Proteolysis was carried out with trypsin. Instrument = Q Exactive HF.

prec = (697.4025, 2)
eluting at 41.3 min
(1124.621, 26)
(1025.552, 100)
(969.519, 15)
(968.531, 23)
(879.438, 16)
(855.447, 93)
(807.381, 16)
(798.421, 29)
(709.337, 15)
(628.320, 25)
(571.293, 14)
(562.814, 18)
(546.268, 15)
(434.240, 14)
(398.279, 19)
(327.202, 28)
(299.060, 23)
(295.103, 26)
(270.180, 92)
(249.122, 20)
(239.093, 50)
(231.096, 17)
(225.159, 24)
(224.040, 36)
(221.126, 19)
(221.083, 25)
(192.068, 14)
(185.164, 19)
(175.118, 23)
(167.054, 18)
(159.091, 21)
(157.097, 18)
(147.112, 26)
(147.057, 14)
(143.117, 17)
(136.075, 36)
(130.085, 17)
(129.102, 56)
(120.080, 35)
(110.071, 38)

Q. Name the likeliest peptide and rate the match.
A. VGIVGLGGLGHMGVK
Est. probability: 99%

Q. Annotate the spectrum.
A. y1 (147.11) | y4 (434.24) | y5 (571.29) | y6 (628.32) | y8 (798.42) | y9 (855.45) | y10 (968.53) | y11 (1025.55) | y12 (1124.62) | y12(2+) (562.81) | b2 (157.10) | b3 (270.18) | y1-NH3 (130.09) | a2 (129.10) | internal GIVG (327.20) | imm H (110.07)

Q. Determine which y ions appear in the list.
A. y1, y4, y5, y6, y8, y9, y10, y11 and y12.

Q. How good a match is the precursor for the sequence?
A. The m/z should be 697.4028 in theory, so the error is -0.5 ppm.

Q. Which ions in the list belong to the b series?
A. b2 and b3.

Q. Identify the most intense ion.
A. The identity of the m/z 1025.552 peak is y11: the last 11 residues (GLGGLGHMGVK), charge 1+.